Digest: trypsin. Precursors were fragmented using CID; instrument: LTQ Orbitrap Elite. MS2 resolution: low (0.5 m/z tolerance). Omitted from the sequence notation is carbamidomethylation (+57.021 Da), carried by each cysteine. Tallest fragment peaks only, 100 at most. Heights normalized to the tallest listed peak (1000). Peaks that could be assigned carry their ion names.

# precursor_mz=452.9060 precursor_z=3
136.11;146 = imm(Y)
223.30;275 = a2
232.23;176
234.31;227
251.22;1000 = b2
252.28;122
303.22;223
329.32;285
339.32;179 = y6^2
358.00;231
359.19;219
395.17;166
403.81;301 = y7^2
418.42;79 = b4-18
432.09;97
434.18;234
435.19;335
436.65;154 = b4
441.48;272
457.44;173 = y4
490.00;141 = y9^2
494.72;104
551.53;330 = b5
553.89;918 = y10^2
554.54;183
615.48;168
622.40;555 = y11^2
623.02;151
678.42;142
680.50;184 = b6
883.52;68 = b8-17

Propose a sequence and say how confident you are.
LHKGDEGYGRPK (0.99)

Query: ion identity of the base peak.
m/z 251.22 represents b2, namely the first 2 residues (LH), charge 1+.

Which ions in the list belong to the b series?
b2, b4, b5 and b6.

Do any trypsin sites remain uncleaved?
Cleavage was missed after K3, for a total of 1.

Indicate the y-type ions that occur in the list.
y4, y6, y7, y9, y10 and y11.